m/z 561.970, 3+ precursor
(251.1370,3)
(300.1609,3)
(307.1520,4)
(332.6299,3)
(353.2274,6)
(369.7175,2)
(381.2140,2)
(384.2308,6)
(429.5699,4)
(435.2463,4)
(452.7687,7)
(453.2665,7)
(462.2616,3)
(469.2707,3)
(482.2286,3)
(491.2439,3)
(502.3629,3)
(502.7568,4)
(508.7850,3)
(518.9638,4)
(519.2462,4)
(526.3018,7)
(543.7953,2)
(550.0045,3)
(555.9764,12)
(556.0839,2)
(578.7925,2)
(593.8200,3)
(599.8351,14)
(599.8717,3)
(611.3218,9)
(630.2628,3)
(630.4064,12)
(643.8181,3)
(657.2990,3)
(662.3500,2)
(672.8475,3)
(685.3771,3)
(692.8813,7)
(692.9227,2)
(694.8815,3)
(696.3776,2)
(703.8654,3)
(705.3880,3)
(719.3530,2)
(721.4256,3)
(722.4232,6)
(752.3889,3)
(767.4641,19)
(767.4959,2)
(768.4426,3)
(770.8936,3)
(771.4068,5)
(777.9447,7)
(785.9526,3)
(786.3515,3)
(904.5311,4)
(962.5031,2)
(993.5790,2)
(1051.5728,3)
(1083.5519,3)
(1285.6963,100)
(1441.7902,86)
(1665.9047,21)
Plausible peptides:
1. ELGVSFFHHEVVKR (confident)
Modified residues: none; Molecular formula: C78H118N22O20; Share of listed intensity explained: 65%; Bond coverage: 9 of 13; Observed mass: 1682.888 Da
Peaks accounted for:
630.4064  y5
767.4641  y6
384.2308  y6(2+)
904.5311  y7
452.7687  y7(2+)
1051.5728  y8
526.3018  y8(2+)
599.8351  y9(2+)
1285.6963  y10
692.8813  y11(2+)
462.2616  y11(3+)
1441.7902  y12
777.9447  y13(2+)
518.9638  y13(3+)
300.1609  b3
381.2140  b4-18
555.9764  precursor-18(3+)
453.2665  y7(2+)+i

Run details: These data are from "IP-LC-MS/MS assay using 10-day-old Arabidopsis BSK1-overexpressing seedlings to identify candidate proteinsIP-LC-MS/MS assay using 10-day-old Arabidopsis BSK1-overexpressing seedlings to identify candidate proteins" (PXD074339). Material from Arabidopsis thaliana was analysed. Recorded for this sample: material: seedlings; time: 10 days; extract: anti-GFP immunoprecipitation. The protease here was trypsin. Measured on timsTOF Pro (CID).